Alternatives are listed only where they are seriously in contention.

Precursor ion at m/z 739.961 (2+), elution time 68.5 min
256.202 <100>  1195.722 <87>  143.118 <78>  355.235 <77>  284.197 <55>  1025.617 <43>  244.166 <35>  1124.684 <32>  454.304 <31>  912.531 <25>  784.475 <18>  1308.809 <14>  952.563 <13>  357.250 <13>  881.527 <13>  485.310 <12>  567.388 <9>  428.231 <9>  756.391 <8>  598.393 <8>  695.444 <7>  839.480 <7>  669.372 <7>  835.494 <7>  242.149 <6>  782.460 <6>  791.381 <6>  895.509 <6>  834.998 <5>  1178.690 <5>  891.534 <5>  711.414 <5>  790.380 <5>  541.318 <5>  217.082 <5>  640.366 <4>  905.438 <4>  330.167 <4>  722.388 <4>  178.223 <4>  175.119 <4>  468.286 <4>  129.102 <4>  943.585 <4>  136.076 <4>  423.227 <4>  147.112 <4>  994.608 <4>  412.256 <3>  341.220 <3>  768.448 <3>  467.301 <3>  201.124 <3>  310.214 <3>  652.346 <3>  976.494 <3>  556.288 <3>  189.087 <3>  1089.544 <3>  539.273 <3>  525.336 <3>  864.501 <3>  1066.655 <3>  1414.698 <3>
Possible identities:
* [Carbamidomethyl]-ILAVLQWLQLPK [medium]
Observed mass: 1477.907 Da
Annotation: [(147.11, "y1"), (244.17, "y2"), (357.25, "y3"), (485.31, "y4"), (598.39, "y5"), (784.48, "y6"), (912.53, "y7"), (1025.62, "y8"), (1124.68, "y9"), (1195.72, "y10"), (1308.81, "y11"), (284.20, "b2"), (355.24, "b3"), (454.30, "b4"), (567.39, "b5"), (695.44, "b6"), (881.53, "b7"), (994.61, "b8"), (129.10, "y1-H2O"), (467.30, "y4-H2O"), (468.29, "y4-NH3"), (895.51, "y7-NH3"), (1178.69, "y10-NH3"), (864.50, "b7-NH3"), (143.12, "a1"), (256.20, "a2"), (242.15, "LQ internal"), (341.22, "VLQ internal"), (412.26, "AVLQ internal"), (428.23, "LQW internal"), (541.32, "LQWL internal"), (556.29, "QWLQ internal")]

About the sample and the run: The sample was taken from Homo sapiens. The sample: strain: HEK-293T; material: cells; genotype: Flag empty vector; treatment: anti-Flag immunoprecipitation; time: 48 h after transfection; extract: Flag M2-agarose pull-down, SDS-PAGE. Digestion: trypsin. Instrument: Orbitrap Fusion Lumos, HCD.